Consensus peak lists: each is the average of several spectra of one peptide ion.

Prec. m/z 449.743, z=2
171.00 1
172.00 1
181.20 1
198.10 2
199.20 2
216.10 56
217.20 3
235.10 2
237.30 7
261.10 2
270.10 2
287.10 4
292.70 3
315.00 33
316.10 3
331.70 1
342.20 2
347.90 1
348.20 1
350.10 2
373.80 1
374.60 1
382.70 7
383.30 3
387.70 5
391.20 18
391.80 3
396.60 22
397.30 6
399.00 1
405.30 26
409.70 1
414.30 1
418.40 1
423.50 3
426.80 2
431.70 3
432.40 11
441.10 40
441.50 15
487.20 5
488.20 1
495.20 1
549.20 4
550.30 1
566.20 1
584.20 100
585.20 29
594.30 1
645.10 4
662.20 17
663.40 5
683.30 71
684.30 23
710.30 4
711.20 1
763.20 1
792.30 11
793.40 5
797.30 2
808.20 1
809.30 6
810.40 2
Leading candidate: TNVPHIFA (99%)
PTMs: none | Chemical formula: C42H63N11O11 | Matched intensity: 77% | Backbone bonds with an ion: 7 of 7 | Organism: Escherichia coli
Peak assignments: y_3 350.10, y_4 487.20, y_5 584.20, y_5++ 292.70, y_6 683.30, y_7 797.30, b_2 216.10, b_3 315.00, b_5 549.20, b_6 662.20, b_7 809.30, b_7++ 405.30, b_2-H2O 198.10, b_7-NH3 792.30, a_3 287.10, precursor-H2O++ 441.10, precursor-NH3++ 441.50, y_4 isotope 488.20, b_5 isotope 550.30, y_5 isotope 585.20, y_6 isotope 684.30, b_7-NH3 isotope 793.40, b_7 isotope 810.40

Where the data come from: The biological source of the sample is Escherichia coli. MS2 fragmentation method: CID. Fragment m/z values are accurate only to about 0.5.